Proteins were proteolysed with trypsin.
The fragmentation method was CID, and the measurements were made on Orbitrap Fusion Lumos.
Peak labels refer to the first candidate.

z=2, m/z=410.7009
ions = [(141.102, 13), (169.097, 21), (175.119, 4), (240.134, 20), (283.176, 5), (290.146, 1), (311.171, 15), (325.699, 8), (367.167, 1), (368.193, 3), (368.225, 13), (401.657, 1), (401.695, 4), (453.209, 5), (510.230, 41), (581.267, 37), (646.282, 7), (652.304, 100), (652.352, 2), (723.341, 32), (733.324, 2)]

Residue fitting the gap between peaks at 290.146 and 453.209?
Observed difference: 163.063. Matching residue: tyrosine (Y). Residue mass: 163.063.

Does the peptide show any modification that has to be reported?
The answer is no.

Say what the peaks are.
y1 +R = 175.119; y2 +D = 290.146; y3 +Y = 453.209; y4 +G = 510.230; y5 +A = 581.267; y6 +A = 652.304; y7 +A = 723.341; b2 +PA = 169.097; b3 +A = 240.134; b4 +A = 311.171; b5 +G = 368.193; b7 +YD = 646.282; a2 = 141.102; a4 = 283.176; prec-H2O++ = 401.695

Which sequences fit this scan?
PAAAGYDR 0.99

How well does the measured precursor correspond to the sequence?
The calculated value is m/z 410.7010, and the resulting error is -0.3 ppm.

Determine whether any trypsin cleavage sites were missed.
Missed sites: 0.

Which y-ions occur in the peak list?
y1, y2, y3, y4, y5, y6 and y7.